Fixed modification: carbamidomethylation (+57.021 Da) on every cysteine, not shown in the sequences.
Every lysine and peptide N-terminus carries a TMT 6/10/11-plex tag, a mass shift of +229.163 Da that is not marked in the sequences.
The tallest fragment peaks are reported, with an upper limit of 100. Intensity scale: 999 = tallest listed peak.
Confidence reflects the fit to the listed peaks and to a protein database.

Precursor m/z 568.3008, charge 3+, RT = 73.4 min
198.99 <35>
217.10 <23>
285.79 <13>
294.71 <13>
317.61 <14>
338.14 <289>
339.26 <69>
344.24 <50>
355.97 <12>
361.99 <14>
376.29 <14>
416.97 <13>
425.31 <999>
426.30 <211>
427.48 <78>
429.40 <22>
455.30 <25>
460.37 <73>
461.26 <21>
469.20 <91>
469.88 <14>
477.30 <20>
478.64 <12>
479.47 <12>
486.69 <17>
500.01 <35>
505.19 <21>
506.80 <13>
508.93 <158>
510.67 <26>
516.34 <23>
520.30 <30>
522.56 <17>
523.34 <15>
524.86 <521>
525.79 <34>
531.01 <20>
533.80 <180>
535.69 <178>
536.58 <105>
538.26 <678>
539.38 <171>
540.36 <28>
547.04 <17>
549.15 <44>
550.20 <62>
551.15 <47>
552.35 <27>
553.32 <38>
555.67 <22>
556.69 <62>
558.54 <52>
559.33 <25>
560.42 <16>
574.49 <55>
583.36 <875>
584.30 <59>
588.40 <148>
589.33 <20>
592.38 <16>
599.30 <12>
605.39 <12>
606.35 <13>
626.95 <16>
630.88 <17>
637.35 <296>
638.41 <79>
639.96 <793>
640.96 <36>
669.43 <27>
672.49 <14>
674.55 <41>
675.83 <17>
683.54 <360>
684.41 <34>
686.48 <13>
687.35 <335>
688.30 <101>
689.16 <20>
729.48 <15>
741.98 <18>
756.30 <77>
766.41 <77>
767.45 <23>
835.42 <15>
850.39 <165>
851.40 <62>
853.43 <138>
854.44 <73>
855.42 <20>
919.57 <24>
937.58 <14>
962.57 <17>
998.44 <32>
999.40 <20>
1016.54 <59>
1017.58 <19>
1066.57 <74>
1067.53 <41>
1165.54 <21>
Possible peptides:
1) ETQVYSEVLSYR | firm
Share of listed intensity explained: 78%
Bonds covered: 8 of 11
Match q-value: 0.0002
Observed mass: 1701.881 Da
Order not fixed by the main ion series: E1-Q3, Y11-R12
Interpreted peaks: 338.14 is y2; 425.31 is y3; 426.30 is y3 13C; 469.20 is b6²⁺; 508.93 is y8²⁺; 520.30 is y4-H2O; 524.86 is b7-H2O²⁺; 533.80 is b7²⁺; 538.26 is y4; 539.38 is y4 13C; 583.36 is b8²⁺; 588.40 is b3; 589.33 is b3 13C; 637.35 is y5; 638.41 is y5 13C; 639.96 is b9²⁺; 669.43 is b4-H2O; 683.54 is b10²⁺; 687.35 is b4; 688.30 is b4 13C; 766.41 is y6; 767.45 is y6 13C; 850.39 is b5; 851.40 is b5 13C; 853.43 is y7; 854.44 is y7 13C; 998.44 is y8-H2O; 999.40 is y8-H2O 13C; 1016.54 is y8; 1017.58 is y8 13C; 1066.57 is b7; 1067.53 is b7 13C; 1165.54 is b8

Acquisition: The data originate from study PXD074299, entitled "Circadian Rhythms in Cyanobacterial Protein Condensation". Species: Synechococcus elongatus PCC 7942 = FACHB-805. The peptides come from proteins digested with trypsin. MS instrument: Orbitrap Fusion Lumos | fragmentation: CID. Fragment m/z values are accurate only to about 0.5.